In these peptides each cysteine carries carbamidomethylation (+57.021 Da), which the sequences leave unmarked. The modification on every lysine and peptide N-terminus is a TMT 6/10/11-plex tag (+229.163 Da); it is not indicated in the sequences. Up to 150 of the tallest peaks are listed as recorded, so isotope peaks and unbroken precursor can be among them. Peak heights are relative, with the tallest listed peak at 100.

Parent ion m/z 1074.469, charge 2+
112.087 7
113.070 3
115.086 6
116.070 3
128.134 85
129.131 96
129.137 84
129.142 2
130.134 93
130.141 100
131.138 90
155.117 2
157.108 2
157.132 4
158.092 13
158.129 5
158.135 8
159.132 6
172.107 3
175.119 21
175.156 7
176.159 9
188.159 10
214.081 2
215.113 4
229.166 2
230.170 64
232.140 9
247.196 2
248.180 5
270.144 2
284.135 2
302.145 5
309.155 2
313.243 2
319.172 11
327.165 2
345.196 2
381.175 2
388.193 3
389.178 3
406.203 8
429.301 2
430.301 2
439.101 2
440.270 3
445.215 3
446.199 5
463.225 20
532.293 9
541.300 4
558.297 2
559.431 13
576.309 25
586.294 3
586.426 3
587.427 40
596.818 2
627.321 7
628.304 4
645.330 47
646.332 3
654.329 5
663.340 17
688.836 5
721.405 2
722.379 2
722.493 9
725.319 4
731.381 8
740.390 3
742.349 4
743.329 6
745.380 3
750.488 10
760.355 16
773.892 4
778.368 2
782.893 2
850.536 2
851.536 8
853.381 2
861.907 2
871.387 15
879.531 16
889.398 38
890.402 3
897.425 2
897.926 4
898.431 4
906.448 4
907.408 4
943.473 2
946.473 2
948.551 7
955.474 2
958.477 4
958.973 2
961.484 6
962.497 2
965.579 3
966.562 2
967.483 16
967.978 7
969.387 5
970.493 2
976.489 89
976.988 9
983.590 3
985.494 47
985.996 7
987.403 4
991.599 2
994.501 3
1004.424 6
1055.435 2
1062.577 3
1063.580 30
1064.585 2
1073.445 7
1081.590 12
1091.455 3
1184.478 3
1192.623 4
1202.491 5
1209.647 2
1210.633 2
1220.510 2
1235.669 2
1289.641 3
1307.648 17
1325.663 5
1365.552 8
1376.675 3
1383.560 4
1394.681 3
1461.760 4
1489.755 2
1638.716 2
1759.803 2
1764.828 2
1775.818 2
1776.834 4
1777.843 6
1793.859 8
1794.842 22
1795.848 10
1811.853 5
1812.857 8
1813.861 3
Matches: {"KYES(ph)DEDS(ph)LGSSGR": 0.99}
Modifications: phosphorylation on S4 and phosphorylation on S8 | Chemical formula: C77[13C]8H138N20[15N]2O38P2 | Backbone bonds with an ion: 9 of 13 | From protein: Eukaryotic elongation factor 2 kinase (EEF2K, O00418) | Residues: 467-480 | Residues whose order the peaks leave open: S4-S8
Explained peaks:
y1: 175.119
y2: 232.140
y3: 319.172
y4: 406.203
y5: 463.225
y6: 576.309
b1: 587.427
b2: 750.488
b3: 879.531
b13^2+: 987.403
y1-H2O: 157.108
y1-NH3: 158.092
y2-NH3: 215.113
y3-NH3: 302.145
y4-H2O: 388.193
y4-NH3: 389.178
y5-H2O: 445.215
y5-NH3: 446.199
y6-H2O: 558.297
y7-H3PO4: 645.330
y8-H3PO4: 760.355
y9-H3PO4: 889.398
y10-H3PO4: 1004.424
b4-H3PO4: 948.551
b5-H3PO4: 1063.580
b6-H3PO4: 1192.623
b7-H3PO4: 1307.648
b7-H3PO4^2+: 654.329
a1: 559.431
a2: 722.493
a3: 851.536
imm R-NH3: 112.087
intact tag: 230.170
reporter: 128.134
reporter: 129.131
reporter: 129.137
reporter: 129.142
reporter: 130.134
reporter: 130.141
reporter: 131.138
y7-H3PO4 13C: 646.332
y9-H3PO4 13C: 890.402
b5-H3PO4 13C: 1064.585

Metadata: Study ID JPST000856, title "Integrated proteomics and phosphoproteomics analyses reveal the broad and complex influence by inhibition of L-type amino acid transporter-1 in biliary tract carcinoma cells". Source species: Homo sapiens. Recorded for this sample: strain: KKU-100; material: biliary tract cancer cells; extract: IMAC phosphopeptide enrichment. Digestion of the proteins employed trypsin. Note that the instrument was Q Exactive.